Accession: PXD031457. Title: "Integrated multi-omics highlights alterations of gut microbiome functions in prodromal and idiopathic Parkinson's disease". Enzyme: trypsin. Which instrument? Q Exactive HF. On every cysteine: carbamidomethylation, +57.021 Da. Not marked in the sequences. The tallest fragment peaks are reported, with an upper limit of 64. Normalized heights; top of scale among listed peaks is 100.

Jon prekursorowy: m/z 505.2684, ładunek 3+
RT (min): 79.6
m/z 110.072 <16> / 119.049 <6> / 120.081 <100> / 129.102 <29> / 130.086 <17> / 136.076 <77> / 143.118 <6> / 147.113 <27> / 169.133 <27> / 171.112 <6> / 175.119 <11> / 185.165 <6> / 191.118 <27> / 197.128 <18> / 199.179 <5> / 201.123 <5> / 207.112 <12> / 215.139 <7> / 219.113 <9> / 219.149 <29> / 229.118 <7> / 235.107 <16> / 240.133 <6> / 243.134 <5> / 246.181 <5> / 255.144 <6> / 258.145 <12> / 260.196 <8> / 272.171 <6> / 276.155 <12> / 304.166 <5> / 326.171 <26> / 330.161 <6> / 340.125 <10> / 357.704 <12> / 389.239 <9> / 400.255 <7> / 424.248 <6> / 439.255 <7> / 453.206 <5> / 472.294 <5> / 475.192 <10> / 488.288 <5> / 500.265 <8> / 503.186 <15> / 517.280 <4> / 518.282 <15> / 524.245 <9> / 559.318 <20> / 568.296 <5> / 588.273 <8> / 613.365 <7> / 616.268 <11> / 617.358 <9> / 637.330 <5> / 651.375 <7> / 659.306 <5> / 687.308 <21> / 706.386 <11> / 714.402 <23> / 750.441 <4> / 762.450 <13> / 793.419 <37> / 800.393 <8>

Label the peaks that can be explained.
147.113 -> y1 | 276.155 -> y2 | 389.239 -> y3 | 518.282 -> y4 | 714.402 -> y6 | 357.704 -> y6^2+ | 503.186 -> b4 | 616.268 -> b5 | 687.308 -> b6 | 800.393 -> b7 | 129.102 -> y1-H2O | 130.086 -> y1-NH3 | 258.145 -> y2-H2O | 500.265 -> y4-H2O | 475.192 -> a4 | 588.273 -> a5 | 326.171 -> int(PVE) | 340.125 -> int(SDH) | 439.255 -> int(LPVE) | 453.206 -> int(SDHI) | 568.296 -> int(PVEIE) | 110.072 -> Imm-H | 136.076 -> Imm-Y

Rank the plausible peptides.
YSDHIALPVEIEK
Confidence: 99%